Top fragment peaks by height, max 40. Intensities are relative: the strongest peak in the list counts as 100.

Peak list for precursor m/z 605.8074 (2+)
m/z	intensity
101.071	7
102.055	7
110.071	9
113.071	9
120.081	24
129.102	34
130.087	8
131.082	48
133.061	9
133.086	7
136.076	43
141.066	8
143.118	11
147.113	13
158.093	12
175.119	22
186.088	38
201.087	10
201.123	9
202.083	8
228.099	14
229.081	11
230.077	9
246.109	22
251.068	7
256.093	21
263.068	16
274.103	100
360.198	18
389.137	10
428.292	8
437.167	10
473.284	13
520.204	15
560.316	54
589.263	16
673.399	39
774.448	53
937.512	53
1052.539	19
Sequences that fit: {"(+57.02)-TDYTLSIANR": "85%"}
Mods: carbamidomethylation on the N-terminus | Chemical formula: C51H83N15O19 | Theoretical neutral mass: 1209.5990 Da | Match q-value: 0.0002 | Protein: Serpin B12 (SERPINB12, Q96P63) | Residues: 108-117 | Observed mass: 1209.600 Da
Marked peaks: 274.103 [b2+]; 560.316 [y5+]; 937.512 [y8+]; 774.448 [y7+]; 131.082 [a1+]; 136.076 [immonium Y]; 673.399 [y6+]; 186.088 [int AN]; 175.119 [y1+]; 246.109 [a2+]; 256.093 [b2-H2O+]; 1052.539 [y9+]; 360.198 [y3+]; 520.204 [b4-H2O+]; 473.284 [y4+]; 158.093 [y1-NH3+]; 437.167 [b3+]; 201.123 [int LS]

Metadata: The sample material stems from Homo sapiens. The sample: material: skin stratum corneum (tape strip); clinical group: actinic keratosis lesion. Protease for the digest: trypsin. The instrument in this experiment was Q Exactive; ions were fragmented by HCD.